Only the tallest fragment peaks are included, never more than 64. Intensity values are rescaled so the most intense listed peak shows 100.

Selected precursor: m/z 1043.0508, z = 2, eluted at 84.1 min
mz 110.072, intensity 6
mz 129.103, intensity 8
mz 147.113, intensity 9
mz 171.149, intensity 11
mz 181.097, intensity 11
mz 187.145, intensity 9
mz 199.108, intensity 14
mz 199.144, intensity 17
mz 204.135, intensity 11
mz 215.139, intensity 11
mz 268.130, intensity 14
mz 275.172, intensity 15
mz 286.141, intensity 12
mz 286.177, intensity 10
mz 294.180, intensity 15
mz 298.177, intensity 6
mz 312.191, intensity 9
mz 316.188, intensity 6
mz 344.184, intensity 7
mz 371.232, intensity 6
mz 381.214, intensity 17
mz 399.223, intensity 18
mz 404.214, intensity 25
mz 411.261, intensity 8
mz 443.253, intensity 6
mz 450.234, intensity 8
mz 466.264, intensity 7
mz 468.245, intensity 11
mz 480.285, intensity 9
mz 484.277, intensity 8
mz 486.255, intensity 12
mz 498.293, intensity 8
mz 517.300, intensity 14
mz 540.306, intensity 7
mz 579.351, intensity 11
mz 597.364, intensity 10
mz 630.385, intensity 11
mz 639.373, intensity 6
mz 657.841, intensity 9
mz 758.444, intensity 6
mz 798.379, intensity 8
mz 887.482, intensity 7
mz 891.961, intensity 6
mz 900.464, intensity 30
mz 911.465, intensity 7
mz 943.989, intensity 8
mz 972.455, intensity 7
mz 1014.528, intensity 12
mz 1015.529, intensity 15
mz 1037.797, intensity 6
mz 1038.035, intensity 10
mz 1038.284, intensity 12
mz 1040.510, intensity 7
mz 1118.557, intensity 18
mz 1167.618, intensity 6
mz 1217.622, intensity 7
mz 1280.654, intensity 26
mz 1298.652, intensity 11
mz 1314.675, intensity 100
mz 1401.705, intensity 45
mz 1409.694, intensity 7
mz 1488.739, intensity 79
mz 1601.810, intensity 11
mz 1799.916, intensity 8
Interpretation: VVSPTISSPVCQEQLIEAGK
Confidence: near certain, 99%
PTMs: none; Monoisotopic mass: 2084.0824 Da; Mass error: +2.2 ppm; Intensity explained: 72%; Cleavages seen: 16 of 19; From protein: Talin-2 (Tln2, Q71LX4); Location: 726-745; Species: Mus musculus; Measured neutral mass: 2084.087 Da; Residues the ladder does not order: P4-T5, C11-Q12
Fragment ions:
y1	147.11
y2	204.14
y3	275.17
y4	404.21
y5	517.30
y6	630.39
y7	758.44
y8	887.48
y10	1118.56
y11	1217.62
y12	1314.68
y12^2	657.84
y13	1401.71
y14	1488.74
y15	1601.81
y17	1799.92
y17^2	900.46
y18^2	943.99
b2	199.14
b3	286.18
b5	484.28
b6	597.36
y1-18	129.10
y17-17^2	891.96
b5-18	466.26
b6-18	579.35
a2	171.15
internal PT-18	181.10
internal TI-28	187.15
internal PT	199.11
internal TI	215.14
internal SPT-18	268.13
internal SPT	286.14
internal PTI-18	294.18
internal PTI	312.19
internal SPTI	399.22
internal PTISS	486.26

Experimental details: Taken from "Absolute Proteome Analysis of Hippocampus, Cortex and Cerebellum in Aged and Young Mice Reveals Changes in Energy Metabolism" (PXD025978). Species of origin: Mus musculus. Conditions of this sample: strain: C57BL/10J; extract: SDS lysate, MED FASP LysC and trypsin digest. Peptides were produced with trypsin as the protease. Instrument: Q Exactive HF (fragmentation by HCD).